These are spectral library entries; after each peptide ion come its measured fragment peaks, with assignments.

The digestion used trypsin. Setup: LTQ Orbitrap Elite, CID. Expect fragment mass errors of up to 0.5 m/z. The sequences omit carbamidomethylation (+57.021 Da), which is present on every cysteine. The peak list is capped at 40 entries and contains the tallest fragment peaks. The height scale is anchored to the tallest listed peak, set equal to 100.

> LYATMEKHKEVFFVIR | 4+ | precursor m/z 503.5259
199.13 2 / 249.12 11 [a2] / 277.09 5 [b2] / 281.03 6 / 288.18 4 [y2] / 292.12 2
387.26 7 [y3] / 415.10 3 / 459.34 3 / 484.25 3 / 485.34 5 / 486.28 3
487.33 4 / 493.46 9 [b12(3+)] / 494.49 6 / 495.43 2 / 534.36 5 [y4] / 542.59 6
555.60 6 / 573.07 8 / 573.92 4 / 575.61 3 / 579.16 100 [y14(3+)] / 579.83 43
587.61 2 / 588.52 2 / 601.52 6 / 627.59 3 / 633.74 62 [y15(3+)] / 634.90 2
649.57 4 / 656.47 2 / 675.05 5 / 682.64 2 / 716.54 2 [y11(2+)] / 724.69 3
739.62 3 / 777.30 3 / 778.26 5 / 813.27 2
ID confidence: 99%

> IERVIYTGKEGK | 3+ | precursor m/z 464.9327
204.02 31 [y2] / 292.24 69 / 306.42 11 [b5(2+)] / 310.24 22 [y6(2+)] / 330.34 10 / 373.63 33
374.35 22 / 391.76 22 [y7(2+)] / 400.55 12 / 424.29 12 / 443.53 11 / 447.11 11
453.10 67 / 455.72 37 / 498.25 21 [b4] / 500.29 10 / 518.24 51 [y5] / 519.29 15 [y5+i]
567.53 11 / 576.07 24 [y10(2+)] / 577.14 11 / 586.47 46 [b10-H2O(2+)] / 587.48 10 / 595.47 100 [b10(2+)]
596.41 25 / 601.35 11 / 611.38 50 [b5] / 612.38 21 [b5+i] / 619.30 52 [y6] / 620.28 17 [y6+i]
624.04 26 [b11(2+)] / 631.56 24 / 632.97 47 / 633.84 12 / 640.50 44 [y11(2+)] / 641.36 12
774.43 23 [b6] / 775.42 14 [b6+i] / 782.32 24 [y7] / 783.34 13 [y7+i]
ID confidence: 99%